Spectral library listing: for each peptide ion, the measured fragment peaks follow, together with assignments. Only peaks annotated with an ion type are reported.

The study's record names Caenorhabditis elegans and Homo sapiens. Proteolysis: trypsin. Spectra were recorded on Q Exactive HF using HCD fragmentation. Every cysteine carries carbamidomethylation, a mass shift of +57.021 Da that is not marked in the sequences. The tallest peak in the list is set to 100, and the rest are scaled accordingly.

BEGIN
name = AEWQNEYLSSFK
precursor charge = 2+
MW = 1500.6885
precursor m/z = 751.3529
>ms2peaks
[120.081,35%] Imm-F
[129.102,31%] y1-H2O
[130.086,18%] y1-NH3
[136.076,66%] Imm-Y
[147.113,36%] y1
[159.092,100%] Imm-W
[173.092,24%] a2
[201.087,18%] b2
[294.180,8%] y2
[381.214,11%] y3
[407.156,12%] int NEY
[468.245,27%] y4
[581.335,12%] y5
[744.395,13%] y6
[873.428,7%] y7
[987.479,25%] y8
[1098.520,16%] y9-NH3
[1115.539,12%] y9
END
How sure: 99%

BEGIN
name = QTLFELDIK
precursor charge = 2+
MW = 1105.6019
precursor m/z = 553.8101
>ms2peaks
[84.045,7%] Imm-E-H2O
[84.082,7%] Imm-K-NH3
[86.097,100%] Imm-L/I
[101.071,11%] a1
[120.081,44%] Imm-F
[129.102,17%] y1-H2O
[130.086,9%] y1-NH3
[147.113,27%] y1
[202.118,4%] a2
[212.104,9%] b2-H2O
[213.087,5%] b2-NH3
[230.114,4%] b2
[233.165,7%] int LF-CO
[260.197,24%] y2
[261.160,5%] int LF
[277.119,10%] int FE
[325.186,4%] b3-H2O
[358.162,4%] int ELD
[375.223,5%] y3
[390.202,4%] int LFE
[488.309,7%] y4
[505.231,6%] int FELD
[601.294,3%] b5-H2O
[617.351,8%] y5
[764.418,10%] y6
[829.406,9%] b7-H2O
END
How sure: 99%